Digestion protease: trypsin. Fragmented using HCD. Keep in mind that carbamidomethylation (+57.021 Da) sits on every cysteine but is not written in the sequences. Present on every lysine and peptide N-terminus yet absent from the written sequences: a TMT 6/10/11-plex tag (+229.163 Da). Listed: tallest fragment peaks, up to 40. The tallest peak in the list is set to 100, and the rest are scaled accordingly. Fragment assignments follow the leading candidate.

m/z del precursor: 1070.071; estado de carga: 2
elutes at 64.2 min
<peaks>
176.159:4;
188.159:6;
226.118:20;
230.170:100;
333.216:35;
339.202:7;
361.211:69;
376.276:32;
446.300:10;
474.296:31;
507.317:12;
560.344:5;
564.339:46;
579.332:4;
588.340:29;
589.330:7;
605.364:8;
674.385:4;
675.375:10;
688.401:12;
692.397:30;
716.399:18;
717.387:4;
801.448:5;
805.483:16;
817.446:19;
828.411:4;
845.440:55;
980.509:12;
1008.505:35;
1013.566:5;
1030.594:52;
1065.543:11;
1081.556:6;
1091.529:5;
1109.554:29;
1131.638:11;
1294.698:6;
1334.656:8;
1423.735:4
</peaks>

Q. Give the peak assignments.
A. {"y1+ +K": 376.28, "y2+ +M": 507.32, "y3+ +G": 564.34, "y4+ +Q": 692.40, "y5+ +I": 805.48, "y7+ +PQ": 1030.59, "y8+ +T": 1131.64, "y9+ +Y": 1294.70, "y10+ +E": 1423.74, "b1+ +M": 361.21, "b2+ +I": 474.30, "b3+ +N": 588.34, "b4+ +Q": 716.40, "b5+ +E": 845.44, "b6+ +Y": 1008.51, "b7+ +T": 1109.55, "b9+ +PQ": 1334.66, "y4-H2O+": 674.39, "y4-NH3+": 675.38, "y7-NH3+": 1013.57, "b5-NH3+": 828.41, "a1+": 333.22, "a2+": 446.30, "a3+": 560.34, "a4+": 688.40, "a5+": 817.45, "a6+": 980.51, "a7+": 1081.56, "int(PQ)": 226.12, "int(PQI)": 339.20, "intact tag": 230.17}

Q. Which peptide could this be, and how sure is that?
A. MINQEYTPQIQGMK (99%)

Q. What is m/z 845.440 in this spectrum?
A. It is b5+ at m/z 845.440: the first 5 residues (MINQE), charge 1+.

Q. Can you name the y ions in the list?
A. y1, y2, y3, y4, y5, y7, y8, y9 and y10.

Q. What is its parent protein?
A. Tripartite motif-containing protein 59 (Trim59, Q922Y2, Mus musculus), residues 213 to 226.

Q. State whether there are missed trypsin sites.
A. None.